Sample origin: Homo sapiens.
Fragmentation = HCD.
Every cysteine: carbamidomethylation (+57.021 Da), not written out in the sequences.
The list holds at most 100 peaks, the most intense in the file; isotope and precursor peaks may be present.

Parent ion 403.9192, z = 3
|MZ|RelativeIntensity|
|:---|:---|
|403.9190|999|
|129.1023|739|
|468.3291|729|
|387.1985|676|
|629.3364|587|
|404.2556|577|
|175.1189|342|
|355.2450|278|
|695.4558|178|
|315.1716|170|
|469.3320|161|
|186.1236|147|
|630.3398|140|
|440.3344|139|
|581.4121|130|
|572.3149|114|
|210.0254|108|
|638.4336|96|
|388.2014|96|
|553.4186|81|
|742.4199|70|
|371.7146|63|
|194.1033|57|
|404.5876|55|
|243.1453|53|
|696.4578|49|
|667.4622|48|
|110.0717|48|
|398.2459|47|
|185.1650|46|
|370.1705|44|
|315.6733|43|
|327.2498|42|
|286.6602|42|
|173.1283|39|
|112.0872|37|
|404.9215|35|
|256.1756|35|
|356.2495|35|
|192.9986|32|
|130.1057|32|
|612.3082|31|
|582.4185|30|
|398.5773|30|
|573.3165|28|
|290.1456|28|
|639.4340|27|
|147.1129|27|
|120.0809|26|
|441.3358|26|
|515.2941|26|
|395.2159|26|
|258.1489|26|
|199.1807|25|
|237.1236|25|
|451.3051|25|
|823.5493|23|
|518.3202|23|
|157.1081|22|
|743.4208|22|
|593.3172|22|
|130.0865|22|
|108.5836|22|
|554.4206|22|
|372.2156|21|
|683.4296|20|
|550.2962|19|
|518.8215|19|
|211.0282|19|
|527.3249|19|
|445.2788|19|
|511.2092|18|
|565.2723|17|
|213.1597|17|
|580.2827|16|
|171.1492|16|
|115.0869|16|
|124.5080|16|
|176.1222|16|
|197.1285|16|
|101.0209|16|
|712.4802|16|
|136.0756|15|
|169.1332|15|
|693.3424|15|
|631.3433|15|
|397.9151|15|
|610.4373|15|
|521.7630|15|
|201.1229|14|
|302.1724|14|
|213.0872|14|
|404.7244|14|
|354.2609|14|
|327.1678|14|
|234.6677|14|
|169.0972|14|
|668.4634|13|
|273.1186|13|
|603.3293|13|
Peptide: RVVLIGGKPDR
Posterior probability: 0.99
Mods: none; Matched intensity: 82%; Bonds covered: 10 of 10; From protein: Heterogeneous nuclear ribonucleoprotein K (HNRNPK, P61978); Location: 191-201; Organism: Homo sapiens; Residues the ladder does not order: none
Peak annotations:
112.0872,R-NH3 immonium
120.0809,b2-NH3^2
157.1081,y1-H2O
175.1189,y1
176.1222,y1 M+1
185.1650,VL-CO internal
186.1236,GK internal
194.1033,y3^2
213.0872,PD internal
213.1597,VL internal
234.6677,b4^2
243.1453,GGK internal
256.1756,b2
258.1489,y4^2
273.1186,y2-NH3
286.6602,y5^2
290.1456,y2
315.1716,y6^2
315.6733,y6^2 M+1
327.2498,a3
355.2450,b3
356.2495,b3 M+1
370.1705,y3-NH3
371.7146,y7^2
372.2156,y7^2 M+1
387.1985,y3
388.2014,y3 M+1
397.9151,p-H2O^3
398.2459,p-NH3^3
398.5773,p-NH3^3 M+1
403.9190,p^3
404.2556,p^3 M+1
404.5876,p^3 M+2
404.9215,p^3 M+3
440.3344,a4
441.3358,a4 M+1
451.3051,b4-NH3
468.3291,b4
469.3320,b4 M+1
515.2941,y4
518.3202,b10^2
518.8215,b10^2 M+1
527.3249,y10^2
553.4186,a5
554.4206,a5 M+1
572.3149,y5
573.3165,y5 M+1
581.4121,b5
582.4185,b5 M+1
610.4373,a6
612.3082,y6-NH3
629.3364,y6
630.3398,y6 M+1
631.3433,y6 M+2
638.4336,b6
639.4340,b6 M+1
667.4622,a7
668.4634,a7 M+1
695.4558,b7
696.4578,b7 M+1
742.4199,y7
743.4208,y7 M+1
823.5493,b8